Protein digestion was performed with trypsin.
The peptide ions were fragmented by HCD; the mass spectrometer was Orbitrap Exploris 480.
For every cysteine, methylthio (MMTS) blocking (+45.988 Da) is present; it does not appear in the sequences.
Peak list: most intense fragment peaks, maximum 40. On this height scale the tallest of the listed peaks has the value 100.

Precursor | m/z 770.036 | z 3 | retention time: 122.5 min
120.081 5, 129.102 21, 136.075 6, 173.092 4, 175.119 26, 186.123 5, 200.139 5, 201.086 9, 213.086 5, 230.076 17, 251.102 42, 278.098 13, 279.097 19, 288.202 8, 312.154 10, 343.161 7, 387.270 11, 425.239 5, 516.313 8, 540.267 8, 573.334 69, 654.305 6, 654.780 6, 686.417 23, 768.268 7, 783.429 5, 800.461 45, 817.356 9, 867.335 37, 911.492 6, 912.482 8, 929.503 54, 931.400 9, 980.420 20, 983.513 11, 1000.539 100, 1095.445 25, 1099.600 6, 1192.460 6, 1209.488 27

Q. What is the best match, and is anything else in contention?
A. DYCKPDVIDNVAENLGEVLR (99%)

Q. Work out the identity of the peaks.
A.
m/z 1000.539: y9
m/z 573.334: y5
m/z 929.503: y8
m/z 800.461: y7
m/z 251.102: a2
m/z 867.335: b7
m/z 1209.488: b10
m/z 175.119: y1
m/z 1095.445: b9
m/z 686.417: y6
m/z 980.420: b8
m/z 279.097: b2
m/z 230.076: int. DN
m/z 278.098: int. CK
m/z 387.270: y3
m/z 983.513: y9-NH3
m/z 312.154: int. PDV
m/z 201.086: int. AE
m/z 912.482: y8-NH3
m/z 516.313: y4
m/z 288.202: y2
m/z 540.267: int. PDVID
m/z 343.161: int. IDN
m/z 768.268: b6
m/z 654.305: int. PDVIDN
m/z 654.780: b11++
m/z 1192.460: b10-NH3
m/z 1099.600: y10
m/z 911.492: y8-H2O
m/z 136.075: imm(Y)
m/z 425.239: int. PDVI
m/z 213.086: int. PD
m/z 783.429: y7-NH3
m/z 173.092: int. AE-CO

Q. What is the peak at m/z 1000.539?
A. m/z 1000.539, ion y9, the last 9 residues (AENLGEVLR), charge 1+.

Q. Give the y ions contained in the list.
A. y1, y2, y3, y4, y5, y6, y7, y8, y9 and y10.

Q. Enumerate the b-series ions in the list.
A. b2, b6, b7, b8, b9, b10 and b11.